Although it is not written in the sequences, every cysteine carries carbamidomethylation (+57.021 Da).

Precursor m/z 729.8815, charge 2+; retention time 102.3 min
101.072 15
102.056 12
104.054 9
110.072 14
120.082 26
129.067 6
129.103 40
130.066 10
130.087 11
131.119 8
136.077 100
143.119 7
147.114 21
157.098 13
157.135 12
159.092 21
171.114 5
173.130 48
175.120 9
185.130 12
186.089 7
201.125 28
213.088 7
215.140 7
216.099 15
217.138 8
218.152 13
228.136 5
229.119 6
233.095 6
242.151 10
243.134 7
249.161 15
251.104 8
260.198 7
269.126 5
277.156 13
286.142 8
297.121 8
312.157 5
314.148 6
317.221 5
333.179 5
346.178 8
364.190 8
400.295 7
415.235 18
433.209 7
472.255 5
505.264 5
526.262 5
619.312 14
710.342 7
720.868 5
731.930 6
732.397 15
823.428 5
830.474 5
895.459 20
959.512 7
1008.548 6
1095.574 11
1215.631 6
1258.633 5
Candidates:
1) SLYSLYLNTADAK (99%)
Modified residues: none
Molecular formula: C66H103N15O22
Mass error: +5.6 ppm
Share of listed intensity explained: 55%
Bond coverage: 10 of 12
From protein: Secreted aspartic protease 9 (SAP9, Q59SU1)
Location: 294-306
Organism: Candida albicans
Order not shown by the fragments: S1-L2, T9-A10
Fragment annotation:
147.114 → y1
218.152 → y2
333.179 → y3
505.264 → y5
619.312 → y6
732.397 → y7
895.459 → y8
1008.548 → y9
1095.574 → y10
1258.633 → y11
201.125 → b2
364.190 → b3
129.103 → y1-H2O
130.087 → y1-NH3
346.178 → b3-H2O
433.209 → b4-H2O
173.130 → a2
720.868 → p-H2O++
216.099 → NT internal
228.136 → LN internal
233.095 → YS-H2O internal
249.161 → LY-CO internal
251.104 → YS internal
277.156 → LY internal
136.077 → imm(Y)

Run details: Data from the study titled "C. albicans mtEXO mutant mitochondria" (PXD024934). The sample was obtained from Candida albicans. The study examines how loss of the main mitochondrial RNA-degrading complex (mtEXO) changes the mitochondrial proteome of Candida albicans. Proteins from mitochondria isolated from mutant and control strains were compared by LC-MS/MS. The sample: material: isolated mitochondria; extract: FASP trypsin digest. Digestion of the proteins employed trypsin. The measurements used LTQ Orbitrap Elite as the mass spectrometer and HCD for fragmentation.